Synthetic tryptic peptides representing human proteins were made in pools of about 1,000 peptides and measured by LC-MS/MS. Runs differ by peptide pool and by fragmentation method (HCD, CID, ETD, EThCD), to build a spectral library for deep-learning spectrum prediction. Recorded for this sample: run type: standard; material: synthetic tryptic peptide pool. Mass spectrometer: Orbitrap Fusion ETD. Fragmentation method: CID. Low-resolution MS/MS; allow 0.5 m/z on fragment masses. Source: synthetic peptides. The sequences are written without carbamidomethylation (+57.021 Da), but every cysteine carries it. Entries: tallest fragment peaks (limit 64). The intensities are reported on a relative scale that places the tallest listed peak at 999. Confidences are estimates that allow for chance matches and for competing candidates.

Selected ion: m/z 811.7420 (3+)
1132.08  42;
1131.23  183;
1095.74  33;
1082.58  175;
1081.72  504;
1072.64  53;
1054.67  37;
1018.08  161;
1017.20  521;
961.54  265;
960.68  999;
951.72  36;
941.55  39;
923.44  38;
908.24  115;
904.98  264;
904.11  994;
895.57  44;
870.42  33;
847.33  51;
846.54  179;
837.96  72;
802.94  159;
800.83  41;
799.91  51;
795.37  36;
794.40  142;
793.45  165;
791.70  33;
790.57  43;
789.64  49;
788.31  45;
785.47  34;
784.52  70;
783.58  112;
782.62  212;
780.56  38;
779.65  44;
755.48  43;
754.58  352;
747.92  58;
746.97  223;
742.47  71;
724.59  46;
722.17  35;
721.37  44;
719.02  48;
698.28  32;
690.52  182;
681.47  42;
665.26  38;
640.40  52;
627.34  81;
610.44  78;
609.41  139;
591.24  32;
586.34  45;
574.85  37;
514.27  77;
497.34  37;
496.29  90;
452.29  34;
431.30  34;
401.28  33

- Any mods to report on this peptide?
  No.

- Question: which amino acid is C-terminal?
  R = arginine.

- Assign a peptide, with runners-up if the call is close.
  ATVELLDQALCASLYGHSLTDR
Certainty: 99%
Competing matches: none

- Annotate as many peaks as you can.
  960.68  y17++
904.11  y16++
1017.20  y18++
1081.72  y19++
754.58  y20+++
746.97  y13++
782.62  y14++
1131.23  y20++
690.52  y12++
846.54  y15++
609.41  b6-H2O
496.29  b5-H2O
627.34  b6
514.27  b5
742.47  b7
941.55  b9
923.44  b9-H2O
497.34  b5-H2O iso1
1054.67  b10
401.28  b4
870.42  b8
591.24  y5

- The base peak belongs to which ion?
  mz=960.68; ion=y17++; description=the last 17 residues (LDQALCASLYGHSLTDR), charge 2+